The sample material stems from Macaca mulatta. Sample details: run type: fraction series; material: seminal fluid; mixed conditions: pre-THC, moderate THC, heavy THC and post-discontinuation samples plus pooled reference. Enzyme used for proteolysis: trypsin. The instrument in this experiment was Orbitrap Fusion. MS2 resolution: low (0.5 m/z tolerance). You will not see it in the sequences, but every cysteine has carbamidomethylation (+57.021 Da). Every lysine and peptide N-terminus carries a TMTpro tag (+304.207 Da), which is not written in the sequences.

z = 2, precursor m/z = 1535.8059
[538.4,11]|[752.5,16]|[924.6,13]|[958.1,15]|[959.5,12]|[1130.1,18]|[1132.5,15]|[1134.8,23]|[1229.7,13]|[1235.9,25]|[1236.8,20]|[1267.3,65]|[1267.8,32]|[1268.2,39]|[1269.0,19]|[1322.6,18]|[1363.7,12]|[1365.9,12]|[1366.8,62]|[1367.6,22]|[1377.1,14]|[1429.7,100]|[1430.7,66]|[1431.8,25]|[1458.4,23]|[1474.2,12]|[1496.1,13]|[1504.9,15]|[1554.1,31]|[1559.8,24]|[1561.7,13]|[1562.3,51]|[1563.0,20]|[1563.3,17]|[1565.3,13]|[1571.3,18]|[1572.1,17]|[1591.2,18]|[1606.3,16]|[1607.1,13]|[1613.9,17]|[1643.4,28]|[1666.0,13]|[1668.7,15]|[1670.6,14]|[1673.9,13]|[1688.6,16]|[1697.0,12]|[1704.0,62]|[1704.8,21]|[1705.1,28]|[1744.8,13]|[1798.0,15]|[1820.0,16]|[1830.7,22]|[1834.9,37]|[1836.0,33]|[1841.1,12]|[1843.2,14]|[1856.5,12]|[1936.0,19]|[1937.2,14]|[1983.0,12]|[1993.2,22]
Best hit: ETFTCTADHPELETPLTATISK, 0.90
Modifications: only the fixed ones; Precursor mass error: +4.8 ppm; Bonds covered: 7 of 21; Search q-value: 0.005; Neutral mass: 3069.597 Da; Order not fixed by the main ion series: E1-D8, P10-E13, P15-L16, T17-A18, T19-I20, S21-K22
Matched peaks:
* 1267.3 = b20++
* 1704.0 = y13
* 1235.9 = y9
* 1134.8 = y8
* 1704.8 = y13 isotope
* 1236.8 = y9 isotope
* 752.5 = y4
* 924.6 = y6
* 1841.1 = y14
* 538.4 = y2